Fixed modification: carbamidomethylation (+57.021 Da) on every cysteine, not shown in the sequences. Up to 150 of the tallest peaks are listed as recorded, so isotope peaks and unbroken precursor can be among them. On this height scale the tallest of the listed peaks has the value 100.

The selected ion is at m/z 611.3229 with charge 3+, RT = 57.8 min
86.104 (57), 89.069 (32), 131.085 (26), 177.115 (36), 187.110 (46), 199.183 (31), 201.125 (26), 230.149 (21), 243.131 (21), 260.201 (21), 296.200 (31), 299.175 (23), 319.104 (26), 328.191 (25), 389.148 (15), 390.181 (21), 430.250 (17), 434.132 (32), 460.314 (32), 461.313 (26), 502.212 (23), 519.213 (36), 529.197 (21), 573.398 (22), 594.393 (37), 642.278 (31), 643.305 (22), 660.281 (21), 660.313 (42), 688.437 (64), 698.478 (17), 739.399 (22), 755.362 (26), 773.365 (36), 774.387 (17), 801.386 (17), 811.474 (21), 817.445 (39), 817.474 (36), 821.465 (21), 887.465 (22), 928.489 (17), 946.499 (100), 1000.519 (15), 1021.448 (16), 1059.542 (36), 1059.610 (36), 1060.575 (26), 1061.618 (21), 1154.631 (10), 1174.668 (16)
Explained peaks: 946.499 y8; 688.437 y6; 660.313 b6; 817.474 y7; 1059.610 y9; 460.314 y4; 434.132 b4; 319.104 b3; 755.362 b7-H2O; 573.398 y5; 260.201 y2; 928.489 y8-H2O; 389.148 int CDI
Top candidate: SACDILLLEEDLSLLK [0.99]
Molecular formula: C80H138N18O28S
Intensity explained: 32%
Bond coverage: 10 of 15
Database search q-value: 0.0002
Residues whose order the peaks leave open: S1-C3, S13-L14, L15-K16

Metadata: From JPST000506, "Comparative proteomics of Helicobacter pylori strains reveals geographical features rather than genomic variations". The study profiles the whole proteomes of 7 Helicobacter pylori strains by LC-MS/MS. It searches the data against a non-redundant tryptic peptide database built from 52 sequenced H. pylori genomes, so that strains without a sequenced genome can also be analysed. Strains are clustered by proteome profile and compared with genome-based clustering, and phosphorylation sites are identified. Sample details: organism: Helicobacter pylori. Digest: trypsin.